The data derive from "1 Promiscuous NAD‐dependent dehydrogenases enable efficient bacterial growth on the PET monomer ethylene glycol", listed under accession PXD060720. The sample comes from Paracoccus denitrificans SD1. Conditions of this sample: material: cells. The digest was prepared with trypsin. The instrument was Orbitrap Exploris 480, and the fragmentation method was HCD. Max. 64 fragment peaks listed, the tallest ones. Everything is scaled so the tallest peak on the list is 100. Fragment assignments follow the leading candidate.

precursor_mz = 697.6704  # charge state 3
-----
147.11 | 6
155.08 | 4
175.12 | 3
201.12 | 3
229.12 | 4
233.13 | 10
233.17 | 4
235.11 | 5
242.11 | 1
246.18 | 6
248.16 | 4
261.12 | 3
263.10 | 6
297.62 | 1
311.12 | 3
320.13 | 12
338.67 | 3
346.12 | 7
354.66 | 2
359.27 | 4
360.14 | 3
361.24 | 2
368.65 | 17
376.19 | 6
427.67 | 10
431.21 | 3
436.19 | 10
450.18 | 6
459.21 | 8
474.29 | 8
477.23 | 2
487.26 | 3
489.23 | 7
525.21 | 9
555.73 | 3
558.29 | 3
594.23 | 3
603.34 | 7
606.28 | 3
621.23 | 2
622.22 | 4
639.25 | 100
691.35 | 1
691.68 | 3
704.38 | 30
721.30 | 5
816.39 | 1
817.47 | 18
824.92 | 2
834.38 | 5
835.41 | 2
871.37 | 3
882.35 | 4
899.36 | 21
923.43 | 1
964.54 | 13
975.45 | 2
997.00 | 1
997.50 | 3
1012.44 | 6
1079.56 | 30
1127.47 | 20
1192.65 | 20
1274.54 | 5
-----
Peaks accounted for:
- 147.11: y1 +K
- 246.18: y2 +V
- 359.27: y3 +I
- 474.29: y4 +D
- 603.34: y5 +E
- 704.38: y6 +T
- 817.47: y7 +I
- 964.54: y8 +F
- 1079.56: y9 +D
- 1192.65: y10 +L
- 525.21: b5
- 263.10: b5^2+
- 639.25: b6 +N
- 320.13: b6^2+
- 368.65: b7^2+ +P
- 899.36: b8 +Y
- 450.18: b8^2+
- 1012.44: b9 +L
- 1127.47: b10 +D
- 1274.54: b11 +F
- 621.23: b6-18
- 622.22: b6-17
- 311.12: b6-18^2+
- 360.14: b7-17^2+
- 882.35: b8-17
- 555.73: b10-17^2+
- 871.37: a8
- 201.12: int LD-28
- 229.12: int LD
- 233.13: int PY-28
- 261.12: int PY
- 346.12: int TED
- 376.19: int LDF
- 459.21: int ITED
- 477.23: int DFIT
- 489.23: int PYLD
ID: HGQSDNPYLDFITEDIVK
Certainty: high
Precursor mass error: -3.0 ppm | Bonds covered: 13 of 17 | Protein: Methylenetetrahydromethanopterin reductase (Pden_1120, A1B134) | Position in protein: 265-282 | Measured neutral mass: 2089.989 Da